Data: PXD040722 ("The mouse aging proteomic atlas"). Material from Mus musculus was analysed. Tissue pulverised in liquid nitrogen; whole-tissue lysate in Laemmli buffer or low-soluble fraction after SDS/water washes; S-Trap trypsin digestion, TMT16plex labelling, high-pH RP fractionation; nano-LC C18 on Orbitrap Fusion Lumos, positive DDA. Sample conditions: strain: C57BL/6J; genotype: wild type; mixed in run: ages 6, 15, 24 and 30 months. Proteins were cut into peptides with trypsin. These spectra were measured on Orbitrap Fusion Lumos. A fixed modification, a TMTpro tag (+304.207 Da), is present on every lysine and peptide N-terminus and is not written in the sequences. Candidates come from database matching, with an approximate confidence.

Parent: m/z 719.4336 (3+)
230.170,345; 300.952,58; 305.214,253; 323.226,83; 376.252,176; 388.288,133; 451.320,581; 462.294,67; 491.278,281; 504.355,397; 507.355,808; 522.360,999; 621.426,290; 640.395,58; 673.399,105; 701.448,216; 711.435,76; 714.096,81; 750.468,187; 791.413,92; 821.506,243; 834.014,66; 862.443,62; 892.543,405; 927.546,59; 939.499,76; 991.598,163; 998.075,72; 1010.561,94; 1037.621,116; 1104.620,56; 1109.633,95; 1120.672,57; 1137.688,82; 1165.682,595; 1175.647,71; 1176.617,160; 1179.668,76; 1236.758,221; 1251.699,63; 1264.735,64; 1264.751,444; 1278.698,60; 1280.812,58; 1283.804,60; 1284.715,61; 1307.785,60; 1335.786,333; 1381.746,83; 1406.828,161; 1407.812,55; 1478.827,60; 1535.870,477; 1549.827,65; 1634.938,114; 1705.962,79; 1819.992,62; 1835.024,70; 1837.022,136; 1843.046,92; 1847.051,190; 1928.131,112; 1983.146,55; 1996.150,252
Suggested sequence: ADKNQVAAEVAK (prob. 0.99)
PTMs: only the fixed ones; Theoretical neutral mass: 2155.2783 Da; Matched intensity: 54%; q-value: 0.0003; From protein: Methionine--tRNA ligase, cytoplasmic (Mars1, Q68FL6); Position in protein: 866-877
What each peak is: cleaved tag = 305.214 | b1 = 376.252 | y1 = 451.320 | b3++ = 462.294 | b2 = 491.278 | y2 = 522.360 | y3 = 621.426 | y4 = 750.468 | y5 = 821.506 | y6 = 892.543 | b4 = 1037.621 | a5 = 1137.688 | b5 = 1165.682 | a6 = 1236.758 | b6 = 1264.751 | a7 = 1307.785 | b7 = 1335.786 | b8 = 1406.828 | b9 = 1535.870 | b10 = 1634.938 | b11 = 1705.962